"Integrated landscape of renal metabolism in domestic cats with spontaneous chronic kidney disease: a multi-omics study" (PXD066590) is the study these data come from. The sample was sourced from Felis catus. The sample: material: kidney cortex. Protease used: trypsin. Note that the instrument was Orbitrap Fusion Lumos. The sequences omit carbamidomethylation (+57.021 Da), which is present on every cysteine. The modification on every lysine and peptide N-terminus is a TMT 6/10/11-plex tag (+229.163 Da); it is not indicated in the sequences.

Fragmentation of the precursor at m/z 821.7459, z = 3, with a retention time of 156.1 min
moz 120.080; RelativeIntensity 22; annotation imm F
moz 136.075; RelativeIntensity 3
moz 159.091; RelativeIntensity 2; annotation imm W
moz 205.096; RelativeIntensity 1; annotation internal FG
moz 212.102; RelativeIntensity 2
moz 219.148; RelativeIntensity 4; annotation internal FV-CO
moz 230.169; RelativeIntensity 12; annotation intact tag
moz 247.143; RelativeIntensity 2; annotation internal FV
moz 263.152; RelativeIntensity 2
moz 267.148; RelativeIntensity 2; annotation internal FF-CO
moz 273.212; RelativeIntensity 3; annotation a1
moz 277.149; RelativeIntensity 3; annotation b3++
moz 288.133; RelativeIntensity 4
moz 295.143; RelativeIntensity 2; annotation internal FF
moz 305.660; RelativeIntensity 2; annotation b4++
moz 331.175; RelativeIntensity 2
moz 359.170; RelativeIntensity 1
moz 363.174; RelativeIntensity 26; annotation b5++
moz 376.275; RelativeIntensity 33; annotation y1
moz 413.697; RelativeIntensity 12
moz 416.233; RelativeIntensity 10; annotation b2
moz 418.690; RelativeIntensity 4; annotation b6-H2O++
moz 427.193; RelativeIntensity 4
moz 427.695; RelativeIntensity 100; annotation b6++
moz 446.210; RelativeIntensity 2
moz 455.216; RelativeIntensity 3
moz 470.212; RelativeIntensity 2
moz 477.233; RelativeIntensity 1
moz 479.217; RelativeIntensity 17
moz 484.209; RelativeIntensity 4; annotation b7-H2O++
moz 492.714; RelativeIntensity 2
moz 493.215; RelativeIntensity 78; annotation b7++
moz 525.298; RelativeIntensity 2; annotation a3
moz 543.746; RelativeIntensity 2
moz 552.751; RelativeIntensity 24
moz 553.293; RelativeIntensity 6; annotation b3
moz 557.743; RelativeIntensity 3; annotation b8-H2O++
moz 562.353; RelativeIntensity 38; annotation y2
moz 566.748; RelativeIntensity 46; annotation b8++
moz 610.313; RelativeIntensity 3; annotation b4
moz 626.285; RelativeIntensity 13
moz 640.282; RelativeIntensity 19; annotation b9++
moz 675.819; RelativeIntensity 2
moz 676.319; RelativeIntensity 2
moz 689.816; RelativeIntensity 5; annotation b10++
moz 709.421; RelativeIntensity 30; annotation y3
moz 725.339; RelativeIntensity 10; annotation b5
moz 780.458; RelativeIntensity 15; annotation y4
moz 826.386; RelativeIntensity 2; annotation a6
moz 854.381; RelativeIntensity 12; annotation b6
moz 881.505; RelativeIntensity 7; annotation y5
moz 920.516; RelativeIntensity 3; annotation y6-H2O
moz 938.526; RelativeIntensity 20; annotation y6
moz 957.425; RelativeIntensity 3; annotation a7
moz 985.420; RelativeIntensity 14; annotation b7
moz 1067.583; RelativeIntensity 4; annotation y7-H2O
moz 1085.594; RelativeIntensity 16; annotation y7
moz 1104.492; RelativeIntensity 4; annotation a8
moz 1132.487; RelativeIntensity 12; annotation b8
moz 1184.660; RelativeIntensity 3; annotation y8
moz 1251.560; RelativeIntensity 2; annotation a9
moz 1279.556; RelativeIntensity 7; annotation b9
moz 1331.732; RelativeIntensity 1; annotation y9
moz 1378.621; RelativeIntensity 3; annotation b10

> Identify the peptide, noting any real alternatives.
ADHGDEMFFVFGTAFWK
Posterior probability: 99%